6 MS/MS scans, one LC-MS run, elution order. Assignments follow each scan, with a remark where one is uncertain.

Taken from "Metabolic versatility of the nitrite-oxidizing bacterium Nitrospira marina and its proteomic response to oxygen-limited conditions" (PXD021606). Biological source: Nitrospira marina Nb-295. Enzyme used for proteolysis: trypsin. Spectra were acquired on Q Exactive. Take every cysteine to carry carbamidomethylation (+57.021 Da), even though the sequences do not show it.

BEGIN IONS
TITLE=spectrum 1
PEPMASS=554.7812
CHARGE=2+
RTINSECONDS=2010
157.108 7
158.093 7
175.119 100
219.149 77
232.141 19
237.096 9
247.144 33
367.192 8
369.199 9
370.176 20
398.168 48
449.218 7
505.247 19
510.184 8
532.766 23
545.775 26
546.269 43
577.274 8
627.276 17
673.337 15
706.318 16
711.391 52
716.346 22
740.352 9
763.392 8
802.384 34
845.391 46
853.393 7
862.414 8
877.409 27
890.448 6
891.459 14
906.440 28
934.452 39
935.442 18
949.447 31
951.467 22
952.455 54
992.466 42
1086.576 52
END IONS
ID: VFETQIHGR plus a sodium ion in place of a proton (+21.982 Da), site not determined
How sure: strong
Neutral mass: 1107.548 Da
Fragment matches:
* 175.12 = y1
* 219.15 = a2
* 711.39 = y6
* 398.17 = b3
* 845.39 = y7-NH3
* 546.27 = p-NH3++
* 992.47 = y8-NH3
* 247.14 = b2
* 877.41 = b7
* 545.78 = p-H2O++
* 370.18 = a3
* 232.14 = y2
* 505.25 = y8++
* 627.28 = b5
* 369.20 = y3
* 740.35 = b6
* 862.41 = y7
* 157.11 = y1-H2O
* 158.09 = y1-NH3

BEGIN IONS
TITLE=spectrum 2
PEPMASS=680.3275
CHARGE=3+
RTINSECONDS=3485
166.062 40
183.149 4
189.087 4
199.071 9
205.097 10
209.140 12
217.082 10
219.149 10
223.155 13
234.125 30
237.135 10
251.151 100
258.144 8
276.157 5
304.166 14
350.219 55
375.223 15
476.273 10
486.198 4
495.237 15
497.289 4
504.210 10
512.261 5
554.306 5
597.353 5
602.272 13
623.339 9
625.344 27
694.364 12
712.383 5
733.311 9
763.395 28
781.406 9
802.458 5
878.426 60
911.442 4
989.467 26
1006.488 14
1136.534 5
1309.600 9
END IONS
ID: IHVFGASNEQNGM(ox)FSVER as its M+1 isotope
How sure: moderate
Competing matches: IHVFGASNEQN(deam)GM(ox)FSVER, very weak
The extra dalton could be deamidation or an isotope peak.
Neutral mass: 2037.961 Da (M+1 peak)
Fragment matches for the first candidate:
* 251.15 = b2
* 350.22 = b3
* 625.34 = b6
* 304.17 = y2
* 223.16 = a2
* 694.36 = b7-H2O
* 554.31 = b5
* 712.38 = b7
* 597.35 = a6
* 486.20 = int. NEQN
* 497.29 = b4

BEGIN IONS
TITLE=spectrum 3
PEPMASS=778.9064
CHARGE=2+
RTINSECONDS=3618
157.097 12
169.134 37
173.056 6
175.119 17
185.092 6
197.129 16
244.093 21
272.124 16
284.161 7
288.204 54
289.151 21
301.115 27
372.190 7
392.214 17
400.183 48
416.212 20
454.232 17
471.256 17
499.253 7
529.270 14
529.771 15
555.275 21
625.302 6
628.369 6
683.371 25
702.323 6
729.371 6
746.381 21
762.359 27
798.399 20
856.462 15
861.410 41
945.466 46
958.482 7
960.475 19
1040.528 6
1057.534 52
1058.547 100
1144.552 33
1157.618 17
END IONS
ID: unknown
Neutral mass: 1555.798 Da

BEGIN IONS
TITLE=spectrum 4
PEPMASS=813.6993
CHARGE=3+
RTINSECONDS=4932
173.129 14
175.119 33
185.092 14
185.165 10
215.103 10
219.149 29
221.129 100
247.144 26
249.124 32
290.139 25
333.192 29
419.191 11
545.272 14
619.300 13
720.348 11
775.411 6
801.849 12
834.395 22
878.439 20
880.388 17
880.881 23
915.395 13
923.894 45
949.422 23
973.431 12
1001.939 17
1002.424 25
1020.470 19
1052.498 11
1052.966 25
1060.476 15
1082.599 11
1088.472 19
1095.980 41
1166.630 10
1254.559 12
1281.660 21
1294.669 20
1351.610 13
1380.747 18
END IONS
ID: TFSTGVNGTPMPSFADSTTVDER with a sodium ion in place of a proton (+21.982 Da); the site is not settled
How sure: weak
Neutral mass: 2438.076 Da
Fragment matches:
* 221.13 = a2
* 923.89 = y17++
* 1095.98 = y21++
* 175.12 = y1
* 249.12 = b2
* 1001.94 = y19++
* 619.30 = y5
* 915.40 = y17-NH3++
* 973.43 = y18++
* 720.35 = y6
* 419.19 = y3

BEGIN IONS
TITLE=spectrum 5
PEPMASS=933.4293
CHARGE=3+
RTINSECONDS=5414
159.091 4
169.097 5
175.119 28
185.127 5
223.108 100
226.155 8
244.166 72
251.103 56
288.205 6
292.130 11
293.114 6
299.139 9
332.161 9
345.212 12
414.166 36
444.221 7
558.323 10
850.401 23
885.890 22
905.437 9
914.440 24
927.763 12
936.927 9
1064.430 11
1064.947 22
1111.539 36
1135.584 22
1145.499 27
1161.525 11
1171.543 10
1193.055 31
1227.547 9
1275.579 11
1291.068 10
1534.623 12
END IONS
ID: SYYYGEEVGYWNHGDTALIVNTPK, carrying a sodium ion in place of a proton (+21.982 Da) at an undetermined site
How sure: weak
Neutral mass: 2797.266 Da
Fragment matches:
* 223.11 = a2
* 244.17 = y2
* 251.10 = b2
* 1111.54 = y20++
* 414.17 = b3
* 1193.06 = y21++
* 927.76 = p-NH3+++
* 345.21 = y3
* 1064.43 = b18++
* 1161.53 = b20-H2O++
* 558.32 = y5
* 1227.55 = b21++
* 226.16 = y2-H2O
* 185.13 = int. AL
* 159.09 = imm W

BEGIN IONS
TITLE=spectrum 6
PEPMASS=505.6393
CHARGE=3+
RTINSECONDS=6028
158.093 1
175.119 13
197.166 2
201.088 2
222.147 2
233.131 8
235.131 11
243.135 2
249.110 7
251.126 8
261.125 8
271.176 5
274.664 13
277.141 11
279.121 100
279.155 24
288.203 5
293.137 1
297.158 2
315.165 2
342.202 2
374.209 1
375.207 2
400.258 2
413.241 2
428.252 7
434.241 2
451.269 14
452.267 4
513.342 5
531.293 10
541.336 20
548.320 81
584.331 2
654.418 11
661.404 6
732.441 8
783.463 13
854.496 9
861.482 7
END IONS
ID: KAD(me)VLIEALPYIR
How sure: weak
Competing matches: K(me)ADVLIEALPYIR, very weak
Positional isomers that this scan does not fully resolve.
Neutral mass: 1513.896 Da
Fragment matches for the first candidate:
* 548.32 = y4
* 541.34 = b5
* 451.27 = y3
* 274.66 = y4++
* 783.46 = b7
* 175.12 = y1
* 654.42 = b6
* 531.29 = y4-NH3
* 854.50 = b8
* 732.44 = y6
* 261.13 = int. PY
* 861.48 = y7
* 428.25 = b4
* 661.40 = y5
* 513.34 = a5
* 288.20 = y2
* 342.20 = int. D(me)VL
* 434.24 = y3-NH3
* 201.09 = int. AD(me)
* 243.14 = int. IE
* 400.26 = a4
* 413.24 = int. AD(me)VL
* 374.21 = int. LPY
* 158.09 = y1-NH3